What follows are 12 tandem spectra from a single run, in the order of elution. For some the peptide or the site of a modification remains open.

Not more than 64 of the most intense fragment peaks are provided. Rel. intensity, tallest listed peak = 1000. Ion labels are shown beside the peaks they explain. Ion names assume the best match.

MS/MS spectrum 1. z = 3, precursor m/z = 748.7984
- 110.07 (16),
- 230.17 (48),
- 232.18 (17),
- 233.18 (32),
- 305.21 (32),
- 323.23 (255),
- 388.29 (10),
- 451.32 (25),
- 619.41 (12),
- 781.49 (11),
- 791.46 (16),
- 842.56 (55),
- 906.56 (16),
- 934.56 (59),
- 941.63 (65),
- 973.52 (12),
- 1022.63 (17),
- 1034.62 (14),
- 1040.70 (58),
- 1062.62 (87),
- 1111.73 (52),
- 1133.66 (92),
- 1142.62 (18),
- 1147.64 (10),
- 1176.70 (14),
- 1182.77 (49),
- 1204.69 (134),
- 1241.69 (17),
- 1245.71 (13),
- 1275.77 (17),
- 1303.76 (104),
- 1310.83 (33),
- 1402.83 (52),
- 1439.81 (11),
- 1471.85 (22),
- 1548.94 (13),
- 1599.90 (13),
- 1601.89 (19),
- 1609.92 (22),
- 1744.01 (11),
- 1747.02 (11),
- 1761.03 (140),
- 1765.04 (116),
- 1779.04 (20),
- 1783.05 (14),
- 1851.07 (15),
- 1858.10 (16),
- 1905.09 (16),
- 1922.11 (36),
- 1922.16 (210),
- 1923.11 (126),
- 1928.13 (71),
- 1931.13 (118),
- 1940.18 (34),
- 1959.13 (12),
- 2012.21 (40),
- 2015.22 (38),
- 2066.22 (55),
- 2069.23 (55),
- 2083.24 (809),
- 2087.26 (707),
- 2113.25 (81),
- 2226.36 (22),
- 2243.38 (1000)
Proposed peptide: no confident match

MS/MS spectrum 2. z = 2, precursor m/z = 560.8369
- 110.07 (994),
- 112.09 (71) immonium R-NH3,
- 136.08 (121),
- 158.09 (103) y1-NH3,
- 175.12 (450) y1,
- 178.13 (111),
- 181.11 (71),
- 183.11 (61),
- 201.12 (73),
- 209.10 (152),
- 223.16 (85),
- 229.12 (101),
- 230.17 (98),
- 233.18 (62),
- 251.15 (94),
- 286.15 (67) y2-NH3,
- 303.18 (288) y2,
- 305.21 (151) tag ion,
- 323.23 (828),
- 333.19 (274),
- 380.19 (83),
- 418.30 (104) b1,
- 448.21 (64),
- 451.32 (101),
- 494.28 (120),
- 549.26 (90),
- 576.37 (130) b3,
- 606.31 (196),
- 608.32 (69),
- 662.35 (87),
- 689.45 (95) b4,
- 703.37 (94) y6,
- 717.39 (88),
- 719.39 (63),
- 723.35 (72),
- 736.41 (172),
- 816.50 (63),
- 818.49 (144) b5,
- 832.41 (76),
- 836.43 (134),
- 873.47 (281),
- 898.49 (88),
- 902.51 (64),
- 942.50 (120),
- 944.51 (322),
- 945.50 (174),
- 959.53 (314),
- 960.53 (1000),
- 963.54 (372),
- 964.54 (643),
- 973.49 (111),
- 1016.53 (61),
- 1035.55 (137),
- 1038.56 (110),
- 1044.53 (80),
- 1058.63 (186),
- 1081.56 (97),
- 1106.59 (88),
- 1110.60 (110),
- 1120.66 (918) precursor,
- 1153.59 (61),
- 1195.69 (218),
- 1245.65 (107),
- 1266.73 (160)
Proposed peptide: (tmtpro)-IASLEQR [more likely than not]

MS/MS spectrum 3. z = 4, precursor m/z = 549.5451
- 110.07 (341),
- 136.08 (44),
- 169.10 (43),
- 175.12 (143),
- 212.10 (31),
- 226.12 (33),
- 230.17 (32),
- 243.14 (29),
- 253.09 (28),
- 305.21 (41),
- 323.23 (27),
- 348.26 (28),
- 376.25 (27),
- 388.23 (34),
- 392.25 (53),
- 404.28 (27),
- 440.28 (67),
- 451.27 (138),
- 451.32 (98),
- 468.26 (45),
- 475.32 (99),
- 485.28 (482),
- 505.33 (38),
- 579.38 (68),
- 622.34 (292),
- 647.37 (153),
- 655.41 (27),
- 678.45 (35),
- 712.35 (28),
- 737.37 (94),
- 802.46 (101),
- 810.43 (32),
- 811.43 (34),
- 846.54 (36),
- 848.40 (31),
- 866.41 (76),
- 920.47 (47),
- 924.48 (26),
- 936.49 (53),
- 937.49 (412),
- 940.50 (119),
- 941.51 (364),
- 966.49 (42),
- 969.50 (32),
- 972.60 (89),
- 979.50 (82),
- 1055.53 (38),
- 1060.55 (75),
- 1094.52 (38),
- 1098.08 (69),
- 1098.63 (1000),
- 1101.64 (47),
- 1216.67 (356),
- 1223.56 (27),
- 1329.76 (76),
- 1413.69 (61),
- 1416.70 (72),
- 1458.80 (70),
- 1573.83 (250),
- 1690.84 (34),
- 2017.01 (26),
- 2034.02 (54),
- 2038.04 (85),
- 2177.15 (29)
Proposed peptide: none found

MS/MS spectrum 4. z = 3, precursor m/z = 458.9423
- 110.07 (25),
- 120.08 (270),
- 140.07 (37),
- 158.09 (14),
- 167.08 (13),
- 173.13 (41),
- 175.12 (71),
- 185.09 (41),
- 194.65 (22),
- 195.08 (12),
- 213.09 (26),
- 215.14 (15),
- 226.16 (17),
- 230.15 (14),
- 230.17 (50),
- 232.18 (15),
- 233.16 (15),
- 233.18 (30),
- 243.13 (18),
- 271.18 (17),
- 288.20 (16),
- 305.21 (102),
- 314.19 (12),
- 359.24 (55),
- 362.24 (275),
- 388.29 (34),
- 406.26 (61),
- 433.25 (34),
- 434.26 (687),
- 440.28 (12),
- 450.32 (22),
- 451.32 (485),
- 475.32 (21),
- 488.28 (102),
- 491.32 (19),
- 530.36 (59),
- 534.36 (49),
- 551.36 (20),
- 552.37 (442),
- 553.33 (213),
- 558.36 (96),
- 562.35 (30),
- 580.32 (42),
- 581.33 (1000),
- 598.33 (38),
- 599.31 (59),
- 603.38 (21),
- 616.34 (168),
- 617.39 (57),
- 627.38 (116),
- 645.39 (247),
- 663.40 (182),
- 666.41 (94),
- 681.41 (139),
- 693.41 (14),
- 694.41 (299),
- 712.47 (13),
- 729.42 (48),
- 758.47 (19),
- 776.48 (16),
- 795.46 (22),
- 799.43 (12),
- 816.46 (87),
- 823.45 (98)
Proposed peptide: no peptide assigned

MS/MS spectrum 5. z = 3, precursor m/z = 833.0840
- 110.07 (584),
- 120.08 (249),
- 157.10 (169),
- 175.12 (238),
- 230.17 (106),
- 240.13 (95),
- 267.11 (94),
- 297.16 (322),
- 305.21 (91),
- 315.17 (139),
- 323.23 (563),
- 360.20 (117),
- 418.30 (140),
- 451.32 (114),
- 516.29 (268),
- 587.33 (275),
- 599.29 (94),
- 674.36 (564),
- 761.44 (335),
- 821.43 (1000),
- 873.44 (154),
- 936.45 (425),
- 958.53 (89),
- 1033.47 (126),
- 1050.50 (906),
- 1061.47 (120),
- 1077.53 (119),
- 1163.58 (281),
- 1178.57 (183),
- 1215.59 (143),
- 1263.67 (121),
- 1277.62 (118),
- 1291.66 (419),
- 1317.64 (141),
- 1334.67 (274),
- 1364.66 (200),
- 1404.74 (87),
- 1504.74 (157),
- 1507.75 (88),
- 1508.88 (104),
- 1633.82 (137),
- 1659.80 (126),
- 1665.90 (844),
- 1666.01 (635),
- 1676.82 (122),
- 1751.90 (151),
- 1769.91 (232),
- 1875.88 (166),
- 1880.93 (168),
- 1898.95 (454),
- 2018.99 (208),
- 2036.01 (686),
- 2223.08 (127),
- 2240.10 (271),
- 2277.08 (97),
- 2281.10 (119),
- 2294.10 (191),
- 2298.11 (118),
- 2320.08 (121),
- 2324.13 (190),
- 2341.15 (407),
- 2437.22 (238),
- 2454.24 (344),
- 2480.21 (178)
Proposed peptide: not identified

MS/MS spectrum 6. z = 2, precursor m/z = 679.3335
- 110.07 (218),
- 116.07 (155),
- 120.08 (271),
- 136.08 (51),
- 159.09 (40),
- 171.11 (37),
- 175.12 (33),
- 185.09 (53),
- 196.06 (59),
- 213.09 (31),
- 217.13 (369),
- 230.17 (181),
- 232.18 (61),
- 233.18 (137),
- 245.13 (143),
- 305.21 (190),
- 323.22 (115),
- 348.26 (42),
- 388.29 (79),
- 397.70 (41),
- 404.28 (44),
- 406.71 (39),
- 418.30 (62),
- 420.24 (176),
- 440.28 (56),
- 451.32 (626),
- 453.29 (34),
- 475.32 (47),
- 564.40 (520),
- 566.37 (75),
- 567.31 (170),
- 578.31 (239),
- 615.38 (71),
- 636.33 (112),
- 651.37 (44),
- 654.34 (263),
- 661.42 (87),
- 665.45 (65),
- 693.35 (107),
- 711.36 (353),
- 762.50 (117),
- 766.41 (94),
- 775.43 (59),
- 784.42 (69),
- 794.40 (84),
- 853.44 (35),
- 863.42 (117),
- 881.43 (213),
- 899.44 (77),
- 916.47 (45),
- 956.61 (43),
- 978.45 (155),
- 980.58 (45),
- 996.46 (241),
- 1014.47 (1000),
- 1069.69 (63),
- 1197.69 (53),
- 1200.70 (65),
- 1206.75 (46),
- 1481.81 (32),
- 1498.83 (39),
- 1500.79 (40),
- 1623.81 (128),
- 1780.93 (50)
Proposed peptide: not identified

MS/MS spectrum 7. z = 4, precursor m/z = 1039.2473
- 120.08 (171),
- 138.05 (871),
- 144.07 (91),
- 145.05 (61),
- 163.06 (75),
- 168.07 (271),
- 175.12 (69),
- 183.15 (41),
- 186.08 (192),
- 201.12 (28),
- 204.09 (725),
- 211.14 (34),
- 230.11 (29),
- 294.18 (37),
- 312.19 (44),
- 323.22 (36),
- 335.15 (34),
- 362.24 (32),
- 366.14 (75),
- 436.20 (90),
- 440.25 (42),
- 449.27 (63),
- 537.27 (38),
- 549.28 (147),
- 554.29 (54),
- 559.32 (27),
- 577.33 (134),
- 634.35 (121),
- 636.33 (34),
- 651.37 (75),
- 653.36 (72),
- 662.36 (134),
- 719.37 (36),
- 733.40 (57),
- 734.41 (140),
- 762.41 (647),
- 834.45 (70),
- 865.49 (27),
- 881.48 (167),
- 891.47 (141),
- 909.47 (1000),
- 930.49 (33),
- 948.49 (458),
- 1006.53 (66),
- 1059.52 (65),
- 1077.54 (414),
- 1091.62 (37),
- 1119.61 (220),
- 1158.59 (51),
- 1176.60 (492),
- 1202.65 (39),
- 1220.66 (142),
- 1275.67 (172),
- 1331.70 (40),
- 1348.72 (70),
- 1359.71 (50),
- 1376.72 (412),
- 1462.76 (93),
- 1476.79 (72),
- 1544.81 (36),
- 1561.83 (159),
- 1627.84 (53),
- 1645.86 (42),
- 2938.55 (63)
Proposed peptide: no reliable match

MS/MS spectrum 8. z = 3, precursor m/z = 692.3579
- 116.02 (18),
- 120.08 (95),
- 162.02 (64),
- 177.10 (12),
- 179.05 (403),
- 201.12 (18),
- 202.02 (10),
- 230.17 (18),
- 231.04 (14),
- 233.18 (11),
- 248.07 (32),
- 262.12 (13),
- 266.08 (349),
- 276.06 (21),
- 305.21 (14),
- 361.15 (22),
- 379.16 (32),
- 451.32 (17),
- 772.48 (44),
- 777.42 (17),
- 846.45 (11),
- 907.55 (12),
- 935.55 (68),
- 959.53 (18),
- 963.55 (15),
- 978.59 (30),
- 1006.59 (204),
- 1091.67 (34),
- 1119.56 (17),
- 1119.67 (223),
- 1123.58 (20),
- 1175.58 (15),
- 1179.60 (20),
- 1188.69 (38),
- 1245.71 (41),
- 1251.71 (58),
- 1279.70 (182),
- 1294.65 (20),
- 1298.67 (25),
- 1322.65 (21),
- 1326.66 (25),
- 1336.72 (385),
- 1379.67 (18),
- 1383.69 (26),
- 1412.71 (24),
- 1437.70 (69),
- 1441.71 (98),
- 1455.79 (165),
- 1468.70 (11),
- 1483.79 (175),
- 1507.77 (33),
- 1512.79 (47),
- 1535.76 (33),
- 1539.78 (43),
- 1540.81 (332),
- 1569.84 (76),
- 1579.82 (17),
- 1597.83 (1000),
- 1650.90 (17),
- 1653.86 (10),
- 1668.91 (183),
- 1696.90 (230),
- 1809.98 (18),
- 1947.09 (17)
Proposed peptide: no reliable match

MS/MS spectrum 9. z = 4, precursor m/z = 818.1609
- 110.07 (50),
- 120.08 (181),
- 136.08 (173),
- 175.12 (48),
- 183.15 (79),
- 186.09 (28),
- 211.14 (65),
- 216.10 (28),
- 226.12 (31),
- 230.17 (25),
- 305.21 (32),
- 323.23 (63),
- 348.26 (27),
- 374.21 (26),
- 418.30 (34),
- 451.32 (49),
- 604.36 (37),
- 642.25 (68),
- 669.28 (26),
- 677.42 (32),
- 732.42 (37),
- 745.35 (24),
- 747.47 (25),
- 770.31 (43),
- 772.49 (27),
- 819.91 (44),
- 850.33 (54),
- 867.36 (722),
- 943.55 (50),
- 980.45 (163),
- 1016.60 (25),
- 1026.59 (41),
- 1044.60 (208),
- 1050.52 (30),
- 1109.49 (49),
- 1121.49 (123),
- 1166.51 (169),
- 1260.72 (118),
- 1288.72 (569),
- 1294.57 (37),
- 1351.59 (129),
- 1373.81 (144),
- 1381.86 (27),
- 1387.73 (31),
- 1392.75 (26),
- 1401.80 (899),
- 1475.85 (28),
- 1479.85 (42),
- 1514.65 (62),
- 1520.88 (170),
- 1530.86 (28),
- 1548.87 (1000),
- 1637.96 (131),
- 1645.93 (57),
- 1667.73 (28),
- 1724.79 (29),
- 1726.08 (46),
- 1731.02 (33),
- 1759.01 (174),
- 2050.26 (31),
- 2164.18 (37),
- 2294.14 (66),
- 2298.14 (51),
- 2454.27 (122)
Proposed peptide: no reliable match

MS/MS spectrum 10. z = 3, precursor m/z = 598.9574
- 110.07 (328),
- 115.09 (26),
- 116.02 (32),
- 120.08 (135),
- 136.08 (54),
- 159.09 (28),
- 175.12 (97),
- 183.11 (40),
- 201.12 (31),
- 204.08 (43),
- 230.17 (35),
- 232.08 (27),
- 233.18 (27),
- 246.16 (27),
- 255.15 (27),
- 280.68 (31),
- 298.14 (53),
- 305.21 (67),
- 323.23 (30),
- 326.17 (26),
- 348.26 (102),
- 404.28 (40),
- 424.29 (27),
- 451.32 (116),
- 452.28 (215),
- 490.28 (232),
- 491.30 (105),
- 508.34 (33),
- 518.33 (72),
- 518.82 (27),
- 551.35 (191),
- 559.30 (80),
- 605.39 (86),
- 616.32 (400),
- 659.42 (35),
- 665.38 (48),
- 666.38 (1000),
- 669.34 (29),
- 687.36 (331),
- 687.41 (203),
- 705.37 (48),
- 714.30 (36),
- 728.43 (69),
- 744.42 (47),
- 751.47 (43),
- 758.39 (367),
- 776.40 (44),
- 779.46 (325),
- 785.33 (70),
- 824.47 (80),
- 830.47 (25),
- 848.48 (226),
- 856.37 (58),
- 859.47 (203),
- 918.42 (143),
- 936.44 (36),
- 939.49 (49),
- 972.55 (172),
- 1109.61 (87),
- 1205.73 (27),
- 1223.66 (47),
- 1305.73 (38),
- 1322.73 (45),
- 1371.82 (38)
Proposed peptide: unidentified
Seems to contain ions of: (tmtpro)-WPVHLMETLLPR/3 at m/z 599.35, with 175.12 [y1], 687.41 [b3], 728.43 [y6], 824.47 [b4], 859.47 [y7], 972.55 [y8], 1109.61 [y9], 1305.73 [y11]

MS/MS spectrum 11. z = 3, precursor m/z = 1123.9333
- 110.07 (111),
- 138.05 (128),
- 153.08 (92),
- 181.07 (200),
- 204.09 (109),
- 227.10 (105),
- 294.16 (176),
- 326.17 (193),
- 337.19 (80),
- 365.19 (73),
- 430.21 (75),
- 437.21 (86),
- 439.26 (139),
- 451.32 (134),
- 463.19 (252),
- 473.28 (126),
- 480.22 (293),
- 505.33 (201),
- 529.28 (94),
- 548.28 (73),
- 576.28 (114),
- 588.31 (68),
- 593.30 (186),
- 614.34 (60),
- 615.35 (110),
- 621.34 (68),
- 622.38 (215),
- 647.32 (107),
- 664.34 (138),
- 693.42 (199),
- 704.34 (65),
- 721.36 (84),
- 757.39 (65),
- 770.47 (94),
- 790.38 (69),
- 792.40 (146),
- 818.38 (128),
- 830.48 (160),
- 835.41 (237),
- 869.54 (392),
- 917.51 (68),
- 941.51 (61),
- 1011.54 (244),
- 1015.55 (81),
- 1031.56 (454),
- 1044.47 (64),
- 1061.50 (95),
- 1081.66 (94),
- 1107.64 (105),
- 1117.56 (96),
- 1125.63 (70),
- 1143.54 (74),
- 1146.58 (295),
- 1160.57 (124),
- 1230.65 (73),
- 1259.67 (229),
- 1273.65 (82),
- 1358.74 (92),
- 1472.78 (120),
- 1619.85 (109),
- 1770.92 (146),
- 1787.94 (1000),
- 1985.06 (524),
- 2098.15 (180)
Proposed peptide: not identified

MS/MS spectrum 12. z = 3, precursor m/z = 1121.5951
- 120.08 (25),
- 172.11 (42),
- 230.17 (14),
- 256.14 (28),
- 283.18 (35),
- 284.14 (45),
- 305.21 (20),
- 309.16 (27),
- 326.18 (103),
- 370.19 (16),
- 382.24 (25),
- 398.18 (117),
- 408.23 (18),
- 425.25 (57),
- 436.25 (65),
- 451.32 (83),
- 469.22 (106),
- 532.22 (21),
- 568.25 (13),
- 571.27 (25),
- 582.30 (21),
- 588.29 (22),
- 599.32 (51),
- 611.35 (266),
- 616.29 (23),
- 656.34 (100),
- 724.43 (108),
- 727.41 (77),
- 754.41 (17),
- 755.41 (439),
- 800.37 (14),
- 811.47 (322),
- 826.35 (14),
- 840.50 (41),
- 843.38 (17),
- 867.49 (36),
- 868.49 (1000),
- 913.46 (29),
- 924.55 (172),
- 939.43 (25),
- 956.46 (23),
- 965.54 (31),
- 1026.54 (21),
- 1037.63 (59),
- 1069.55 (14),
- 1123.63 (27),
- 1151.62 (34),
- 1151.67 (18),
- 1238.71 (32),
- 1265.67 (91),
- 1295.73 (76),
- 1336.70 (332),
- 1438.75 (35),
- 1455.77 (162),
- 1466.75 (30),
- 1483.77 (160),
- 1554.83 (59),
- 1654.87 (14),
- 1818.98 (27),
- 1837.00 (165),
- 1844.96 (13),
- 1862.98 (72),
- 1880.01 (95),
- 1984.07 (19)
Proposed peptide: not identified

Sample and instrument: Sample organism: Rattus norvegicus. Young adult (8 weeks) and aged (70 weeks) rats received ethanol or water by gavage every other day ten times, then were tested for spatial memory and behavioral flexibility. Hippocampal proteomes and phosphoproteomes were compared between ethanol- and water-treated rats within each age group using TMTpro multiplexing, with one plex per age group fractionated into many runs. The sample: material: hippocampus; time: aged (70 weeks old at start); tmt mix: ethanol gavage and water gavage rats; fraction: 2. Proteins were digested with trypsin. The peptides were measured on Q Exactive HF.